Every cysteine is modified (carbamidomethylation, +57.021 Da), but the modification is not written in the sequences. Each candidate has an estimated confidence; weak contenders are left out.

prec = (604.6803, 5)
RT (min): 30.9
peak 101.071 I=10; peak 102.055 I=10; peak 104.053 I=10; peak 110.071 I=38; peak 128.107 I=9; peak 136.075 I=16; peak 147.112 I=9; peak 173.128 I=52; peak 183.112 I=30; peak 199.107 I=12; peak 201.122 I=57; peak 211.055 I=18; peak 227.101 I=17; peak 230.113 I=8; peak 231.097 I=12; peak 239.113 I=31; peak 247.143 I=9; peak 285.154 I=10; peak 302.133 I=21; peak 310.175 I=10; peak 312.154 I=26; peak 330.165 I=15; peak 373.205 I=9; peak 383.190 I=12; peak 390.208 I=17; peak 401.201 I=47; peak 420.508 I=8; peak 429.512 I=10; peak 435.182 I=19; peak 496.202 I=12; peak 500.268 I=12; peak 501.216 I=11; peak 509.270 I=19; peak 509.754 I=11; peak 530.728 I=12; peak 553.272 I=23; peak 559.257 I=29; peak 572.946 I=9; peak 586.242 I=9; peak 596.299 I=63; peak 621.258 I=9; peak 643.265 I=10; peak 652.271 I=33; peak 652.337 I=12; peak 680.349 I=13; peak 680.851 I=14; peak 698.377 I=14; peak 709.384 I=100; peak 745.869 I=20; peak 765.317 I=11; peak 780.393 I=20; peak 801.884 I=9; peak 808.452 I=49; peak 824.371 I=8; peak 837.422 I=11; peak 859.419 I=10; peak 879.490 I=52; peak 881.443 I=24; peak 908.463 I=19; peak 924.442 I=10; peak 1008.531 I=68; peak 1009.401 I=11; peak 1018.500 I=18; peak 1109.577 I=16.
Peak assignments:
101.071	immonium Q
102.055	immonium E
104.053	immonium M
110.071	immonium H
136.075	immonium Y
239.113	b2
390.208	y4
435.182	b11+++
509.754	y9++
553.272	y5
572.946	y15+++
586.242	b10-H2O++
643.265	b11-H2O++
652.271	b11++
652.337	y6
680.349	y12++
680.851	y12++ iso1
745.869	y13++
765.317	b13++
780.393	y7
801.884	y14-NH3++
881.443	y8
1018.500	y9
Peptide matches: {"THCGIHNMHTNPEMLEVHTQVYGTGR": "90%"}
Modifications: only the fixed ones; Elemental formula: C126H195N41O40S3; Explained intensity: 29%; Backbone bonds with an ion: 10 of 25; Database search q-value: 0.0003
Probably mixed in: VTEAVLSAQYK (2+), giving y1 147.112, b2 201.122, y2 310.175, b3 330.165, b4 401.201, b5 500.268, y4 509.270, y5 596.299, y6 709.384, y7 808.452, y8 879.490, y9 1008.531, y10 1109.577

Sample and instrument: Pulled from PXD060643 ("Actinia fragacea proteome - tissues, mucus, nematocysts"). The biological source of the sample is Actinia fragacea. Digestion was done with trypsin. Mass spectrometer used: Q Exactive HF.